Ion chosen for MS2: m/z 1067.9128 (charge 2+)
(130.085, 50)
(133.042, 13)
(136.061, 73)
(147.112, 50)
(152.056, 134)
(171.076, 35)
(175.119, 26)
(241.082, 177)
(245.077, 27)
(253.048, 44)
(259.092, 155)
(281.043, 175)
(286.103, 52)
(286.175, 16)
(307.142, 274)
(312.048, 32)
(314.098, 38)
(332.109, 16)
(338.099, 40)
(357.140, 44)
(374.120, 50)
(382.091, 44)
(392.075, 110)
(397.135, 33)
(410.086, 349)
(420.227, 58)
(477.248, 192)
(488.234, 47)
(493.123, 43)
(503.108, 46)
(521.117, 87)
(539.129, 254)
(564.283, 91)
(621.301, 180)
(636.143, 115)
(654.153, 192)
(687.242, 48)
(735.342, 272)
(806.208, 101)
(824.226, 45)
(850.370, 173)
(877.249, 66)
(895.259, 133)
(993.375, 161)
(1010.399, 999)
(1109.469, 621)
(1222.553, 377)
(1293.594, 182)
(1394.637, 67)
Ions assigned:
147.112: y1
307.142: y2
420.227: y3
477.248: y4
564.283: y5
621.301: y6
735.342: y7
850.370: y8
1010.399: y9
1109.469: y10
1222.553: y11
1293.594: y12
1394.637: y13
281.043: b2
410.086: b3
539.129: b4
654.153: b5
130.085: y1-NH3
993.375: y9-NH3
392.075: b3-H2O
521.117: b4-H2O
636.143: b5-H2O
824.226: b7-H2O
895.259: b8-H2O
253.048: a2
382.091: a3
241.082: internal EE-H2O
245.077: internal ED
259.092: internal EE
286.175: internal TAL
314.098: internal EDS-H2O
332.109: internal EDS
374.120: internal EED
133.042: immonium C(cam)
Likeliest peptide: C(triox)EEEDSTALVC(cam)DNGSGLC(cam)K - probable
PTMs: trioxidation on C1, carbamidomethylation on C11 and carbamidomethylation on C18
Formula: C80H131N23O39S3
Matched intensity: 88%
Backbone bonds with an ion: 17 of 18
Organism: Mus musculus

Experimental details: Sampled organism(s): Mus musculus. Sample details: strain: MMTV-PyMT tumour-derived cancer cells; material: cultured tumour epithelial cells; time: 2 days; extract: phosphopeptides (TiO2 enrichment). Protease: trypsin. Tandem mass spectra were obtained on Q Exactive.